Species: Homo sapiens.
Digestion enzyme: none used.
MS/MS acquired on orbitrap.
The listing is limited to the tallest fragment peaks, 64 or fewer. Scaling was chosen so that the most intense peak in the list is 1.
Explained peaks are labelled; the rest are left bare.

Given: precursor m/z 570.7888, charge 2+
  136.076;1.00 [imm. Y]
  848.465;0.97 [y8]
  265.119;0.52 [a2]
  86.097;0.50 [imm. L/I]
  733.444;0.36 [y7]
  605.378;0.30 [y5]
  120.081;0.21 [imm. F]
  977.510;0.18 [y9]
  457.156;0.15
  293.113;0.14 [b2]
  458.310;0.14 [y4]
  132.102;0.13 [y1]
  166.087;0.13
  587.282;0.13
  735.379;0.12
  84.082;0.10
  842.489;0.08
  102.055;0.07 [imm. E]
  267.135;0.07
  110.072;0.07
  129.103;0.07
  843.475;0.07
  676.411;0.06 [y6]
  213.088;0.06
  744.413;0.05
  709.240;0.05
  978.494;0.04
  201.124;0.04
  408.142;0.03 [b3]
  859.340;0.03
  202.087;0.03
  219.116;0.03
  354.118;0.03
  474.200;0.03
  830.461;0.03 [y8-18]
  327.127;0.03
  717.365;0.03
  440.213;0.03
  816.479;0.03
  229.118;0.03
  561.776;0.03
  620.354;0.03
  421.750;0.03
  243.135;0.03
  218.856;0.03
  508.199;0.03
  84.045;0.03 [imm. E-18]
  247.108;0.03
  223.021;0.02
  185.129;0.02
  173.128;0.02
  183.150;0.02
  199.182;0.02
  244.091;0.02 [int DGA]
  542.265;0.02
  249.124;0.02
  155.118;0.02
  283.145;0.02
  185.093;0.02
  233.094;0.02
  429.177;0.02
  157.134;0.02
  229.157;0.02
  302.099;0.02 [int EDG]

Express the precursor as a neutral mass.
(m/z − 1.00728) × 2 = 1139.563 Da.

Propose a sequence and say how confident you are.
YEDGAFGIRI [99%]

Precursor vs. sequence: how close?
The error is +1.7 ppm, given a calculated m/z of 570.7878.